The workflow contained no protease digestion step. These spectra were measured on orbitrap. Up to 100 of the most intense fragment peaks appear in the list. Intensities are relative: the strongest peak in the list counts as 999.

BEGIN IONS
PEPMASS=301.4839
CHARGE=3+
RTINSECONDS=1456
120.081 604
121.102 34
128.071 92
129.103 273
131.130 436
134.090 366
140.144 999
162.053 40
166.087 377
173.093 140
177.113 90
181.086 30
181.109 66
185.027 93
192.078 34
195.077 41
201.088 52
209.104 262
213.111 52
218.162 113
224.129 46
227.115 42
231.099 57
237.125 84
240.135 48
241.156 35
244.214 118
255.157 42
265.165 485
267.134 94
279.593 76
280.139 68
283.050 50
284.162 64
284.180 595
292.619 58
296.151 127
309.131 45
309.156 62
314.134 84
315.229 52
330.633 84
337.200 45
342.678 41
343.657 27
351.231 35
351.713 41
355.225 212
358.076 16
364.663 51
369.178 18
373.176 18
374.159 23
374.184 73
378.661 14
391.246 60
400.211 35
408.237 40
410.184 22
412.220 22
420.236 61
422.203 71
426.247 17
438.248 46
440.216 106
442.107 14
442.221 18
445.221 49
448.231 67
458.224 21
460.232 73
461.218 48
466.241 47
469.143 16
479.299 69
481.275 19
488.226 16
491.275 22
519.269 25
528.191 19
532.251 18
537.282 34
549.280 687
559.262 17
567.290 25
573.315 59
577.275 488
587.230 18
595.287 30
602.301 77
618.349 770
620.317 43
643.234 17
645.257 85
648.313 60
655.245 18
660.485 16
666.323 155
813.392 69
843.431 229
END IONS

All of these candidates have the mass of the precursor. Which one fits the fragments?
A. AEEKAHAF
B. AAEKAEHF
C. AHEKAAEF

Choice A (AEEKAHAF). Per candidate, the matched b and y ions number 8 for A, 2 for B and 5 for C.

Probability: 0.99
Peak assignments:
- 120.081: immonium F
- 166.087: y1
- 666.323: b6
- 173.093: a2
- 440.216: b4-H2O
- 237.125: y2
- 374.184: y3
- 813.392: y7-H2O
- 648.313: b6-H2O
- 573.315: y5
- 201.088: b2
- 445.221: y4
- 342.678: y6-H2O(2+)
- 458.224: b4